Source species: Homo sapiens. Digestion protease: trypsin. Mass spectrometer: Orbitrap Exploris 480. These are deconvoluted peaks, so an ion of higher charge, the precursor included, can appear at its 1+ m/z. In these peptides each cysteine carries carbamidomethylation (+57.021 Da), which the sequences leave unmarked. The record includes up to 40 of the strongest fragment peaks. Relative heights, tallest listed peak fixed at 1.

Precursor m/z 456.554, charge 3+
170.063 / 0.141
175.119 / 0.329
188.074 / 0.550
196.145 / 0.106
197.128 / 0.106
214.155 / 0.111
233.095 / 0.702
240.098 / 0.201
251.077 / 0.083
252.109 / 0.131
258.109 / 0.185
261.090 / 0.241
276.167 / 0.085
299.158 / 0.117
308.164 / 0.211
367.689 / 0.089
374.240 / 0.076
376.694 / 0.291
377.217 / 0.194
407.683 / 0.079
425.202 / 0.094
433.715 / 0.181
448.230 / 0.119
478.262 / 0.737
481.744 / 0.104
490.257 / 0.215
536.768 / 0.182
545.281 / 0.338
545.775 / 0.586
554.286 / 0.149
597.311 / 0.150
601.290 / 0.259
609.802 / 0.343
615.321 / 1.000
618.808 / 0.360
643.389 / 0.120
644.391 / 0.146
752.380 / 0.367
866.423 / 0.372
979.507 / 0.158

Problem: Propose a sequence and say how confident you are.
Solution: MEQLNHHTTTR 99%

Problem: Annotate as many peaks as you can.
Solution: 175.119 (y1), 233.095 (a2), 240.098 (internal EQ-H2O), 252.109 (internal NH), 258.109 (internal EQ), 261.090 (b2), 276.167 (y2), 299.158 (y5-H2O++), 308.164 (y5++), 367.689 (y6-H2O++), 376.694 (y6++), 377.217 (y3), 425.202 (y7-NH3++), 433.715 (y7++), 478.262 (y4), 481.744 (y8-NH3++), 490.257 (y8++), 545.281 (y9-H2O++), 545.775 (y9-NH3++), 554.286 (y9++), 597.311 (y5-H2O), 609.802 (y10-H2O++), 615.321 (y5), 618.808 (y10++), 752.380 (y6), 866.423 (y7), 979.507 (y8)

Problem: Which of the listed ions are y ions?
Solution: y1, y2, y3, y4, y5, y6, y7, y8, y9 and y10.

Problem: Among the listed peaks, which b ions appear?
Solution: b2.

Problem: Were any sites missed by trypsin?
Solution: No site was missed.

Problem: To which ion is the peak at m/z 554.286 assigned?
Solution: m/z 554.286 is assigned as y9++, that is, the last 9 residues (QLNHHTTTR), charge 2+.